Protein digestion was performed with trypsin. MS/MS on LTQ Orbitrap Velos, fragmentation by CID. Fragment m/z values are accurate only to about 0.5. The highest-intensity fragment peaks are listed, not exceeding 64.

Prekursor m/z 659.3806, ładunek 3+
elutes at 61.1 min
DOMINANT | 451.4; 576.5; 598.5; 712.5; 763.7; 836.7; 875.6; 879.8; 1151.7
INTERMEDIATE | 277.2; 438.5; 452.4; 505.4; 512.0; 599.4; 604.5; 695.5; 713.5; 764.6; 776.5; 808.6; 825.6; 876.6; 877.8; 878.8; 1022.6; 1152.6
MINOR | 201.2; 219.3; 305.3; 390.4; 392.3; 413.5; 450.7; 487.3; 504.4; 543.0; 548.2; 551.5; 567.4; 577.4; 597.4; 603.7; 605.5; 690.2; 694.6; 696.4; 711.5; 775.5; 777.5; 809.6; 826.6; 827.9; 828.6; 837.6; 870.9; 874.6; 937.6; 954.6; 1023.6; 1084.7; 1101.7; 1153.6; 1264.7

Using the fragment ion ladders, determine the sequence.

A neutral mass of 1975.120 Da follows from the precursor at m/z 659.3806 with charge 3+.

y ladder, starting at 19.018 for water plus a proton, read from the C-terminus:
y1 451.4: +432.4 = K(+304.21)
y2 598.5: +147.1 = F
y3 712.5: +114.0 = N
y4 825.6: +113.1 = L/I
y5 954.6: +129.0 = E
y6 1101.7: +147.1 = F
The whole peptide (MH+) lies 874.4 above the last y ion, matching an unread stretch

b-ion ladder, read starting at the N-terminus, from a single proton (1.007):
b1 392.3: +391.3 = S with the terminal +304.21
b2 505.4: +113.1 = L/I
b3 604.5: +99.1 = V
b5 776.5: +172.0 = maybe A + T, or D + G; order not shown
b6 875.6: +99.1 = V
b7 1022.6: +147.0 = F
b8 1151.7: +129.1 = E
b9 1264.7: +113.0 = L/I
Gap from the last b ion to MH+ - H2O: 693.4 = an unread stretch

The steps fix [iTRAQ8plex]-SLV[172.0]VFELNFK[iTRAQ8plex], where a mass stands for residues that they leave open. Read L as L or I.

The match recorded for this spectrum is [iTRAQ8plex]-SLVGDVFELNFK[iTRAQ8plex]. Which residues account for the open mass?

GD accounts for the 172.0 gap (calc. 172.048).
Peptide mass: 1975.124 Da (calculated).

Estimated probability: 99%
Marked peaks: [(392.3, "b1"), (413.5, "y4(2+)"), (438.5, "b6(2+)"), (451.4, "y1"), (452.4, "y1 iso1"), (487.3, "b2-H2O"), (505.4, "b2"), (512.0, "b7(2+)"), (551.5, "y6(2+)"), (567.4, "b8-H2O(2+)"), (576.5, "a3 or b8(2+)"), (598.5, "y2"), (599.4, "y2 iso1"), (604.5, "b3"), (605.5, "b3 iso1"), (690.2, "b10(2+)"), (694.6, "y3-H2O"), (695.5, "y3-NH3"), (696.4, "y3-NH3 iso1"), (712.5, "y3"), (713.5, "y3 iso1"), (763.7, "b11(2+)"), (776.5, "b5"), (777.5, "b5 iso1"), (808.6, "y4-NH3"), (809.6, "y4-NH3 iso1"), (825.6, "y4"), (826.6, "y4 iso1"), (875.6, "b6"), (876.6, "b6 iso1"), (937.6, "y5-NH3"), (954.6, "y5"), (1022.6, "b7"), (1023.6, "b7 iso1"), (1084.7, "y6-NH3"), (1101.7, "y6"), (1151.7, "b8"), (1152.6, "b8 iso1"), (1264.7, "b9")]